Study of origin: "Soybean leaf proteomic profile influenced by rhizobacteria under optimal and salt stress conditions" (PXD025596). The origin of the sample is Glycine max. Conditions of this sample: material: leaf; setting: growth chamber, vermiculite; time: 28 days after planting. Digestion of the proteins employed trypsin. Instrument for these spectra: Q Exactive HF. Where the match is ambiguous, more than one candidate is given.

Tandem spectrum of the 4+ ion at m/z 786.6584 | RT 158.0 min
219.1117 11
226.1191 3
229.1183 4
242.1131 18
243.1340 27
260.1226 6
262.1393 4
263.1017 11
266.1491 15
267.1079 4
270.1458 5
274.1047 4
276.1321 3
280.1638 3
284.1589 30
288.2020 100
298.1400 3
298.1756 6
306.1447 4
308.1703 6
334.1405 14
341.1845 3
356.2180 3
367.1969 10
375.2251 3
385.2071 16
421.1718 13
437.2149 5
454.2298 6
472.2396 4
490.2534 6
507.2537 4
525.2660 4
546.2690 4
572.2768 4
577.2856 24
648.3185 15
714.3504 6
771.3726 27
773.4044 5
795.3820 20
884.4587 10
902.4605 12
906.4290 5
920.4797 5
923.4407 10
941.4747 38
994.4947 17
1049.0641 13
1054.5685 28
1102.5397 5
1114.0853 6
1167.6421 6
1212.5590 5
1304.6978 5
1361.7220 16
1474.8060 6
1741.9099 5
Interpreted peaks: y(2) = 288.20 | y(4) = 490.25 | y(5) = 577.29 | y(6) = 714.35 | y(7) = 771.37 | y(8) = 884.46 | y(9) = 941.47 | y(10) = 1054.57 | y(11) = 1167.64 | y(12) = 1304.70 | y(13) = 1361.72 | y(14) = 1474.81 | y(17) 2+ = 920.48 | y(20) 2+ = 1049.06 | b(3) = 284.16 | b(4) = 385.21 | b(5) = 472.24 | b(3)-H2O = 266.15 | b(4)-H2O = 367.20 | b(5)-H2O = 454.23 | b(6)-H2O = 525.27 | int(AF) = 219.11 | int(DL) = 229.12 | int(TSA-H2O) = 242.11 | int(LE) = 243.13 | int(TSA) = 260.12 | int(FD) = 263.10 | int(HE) = 267.11 | int(PVT-H2O) = 280.16 | int(PVT) = 298.18 | int(SAF) = 306.14 | int(AVH) = 308.17 | int(AFD) = 334.14 | int(SAFD) = 421.17 | int(AVHE) = 437.21
First choice: SPVTSAFDLESVAVHEIGHLLGLGHSSDLR (very strong, 99%)
Elemental formula: C138H219N39O45; Calculated monoisotopic mass: 3142.6047 Da; Mass error: -0.1 ppm; Matched intensity: 78%; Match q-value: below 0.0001; Precursor neutral mass: 3142.604 Da